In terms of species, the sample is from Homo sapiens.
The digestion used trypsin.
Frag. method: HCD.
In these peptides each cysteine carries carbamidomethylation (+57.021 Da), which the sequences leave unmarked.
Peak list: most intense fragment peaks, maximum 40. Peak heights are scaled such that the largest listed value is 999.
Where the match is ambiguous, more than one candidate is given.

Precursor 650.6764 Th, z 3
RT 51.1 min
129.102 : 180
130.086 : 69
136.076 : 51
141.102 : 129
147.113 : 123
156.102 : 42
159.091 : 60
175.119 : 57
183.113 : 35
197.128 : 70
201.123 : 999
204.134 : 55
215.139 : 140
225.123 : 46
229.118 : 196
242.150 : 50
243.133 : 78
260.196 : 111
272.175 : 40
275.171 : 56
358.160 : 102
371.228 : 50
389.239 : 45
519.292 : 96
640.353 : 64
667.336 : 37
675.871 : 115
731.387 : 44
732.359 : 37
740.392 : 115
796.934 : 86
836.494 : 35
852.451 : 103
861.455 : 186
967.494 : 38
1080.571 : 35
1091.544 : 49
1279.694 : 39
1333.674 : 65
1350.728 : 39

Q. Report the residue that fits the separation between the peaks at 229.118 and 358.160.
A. Gap 129.042: glutamate (E), residue mass 129.043.

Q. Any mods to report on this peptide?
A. No, there is none to report.

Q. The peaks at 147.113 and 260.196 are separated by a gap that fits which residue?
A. The gap is 113.083, which matches leucine or isoleucine (L/I), residue mass 113.084.

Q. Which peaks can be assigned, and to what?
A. a(2)+ 201.123 | b(2)+ 229.118 | y(14)++ 861.455 | y(1)-H2O+ 129.102 | IE-CO internal 215.139 | y(1)+ 147.113 | y(12)++ 740.392 | y(11)++ 675.871 | y(2)+ 260.196 | y(14)-H2O++ 852.451 | b(3)+ 358.160 | y(13)++ 796.934 | IE internal 243.133 | y(1)-NH3+ 130.086 | y(10)++ 640.353 | imm(Y) 136.076 | QL internal 242.150 | y(3)-H2O+ 371.228 | IE-H2O internal 225.123 | y(3)+ 389.239 | y(12)-H2O++ 731.387 | y(11)+ 1350.728 | y(10)+ 1279.694 | y(6)+ 836.494

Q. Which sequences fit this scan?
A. DIELEASQLDRYKELK - 99%

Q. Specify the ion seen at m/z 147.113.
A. m/z 147.113, ion y(1)+, the last residue (K), charge 1+.

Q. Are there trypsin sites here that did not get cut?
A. 2 found, after R11 and K13.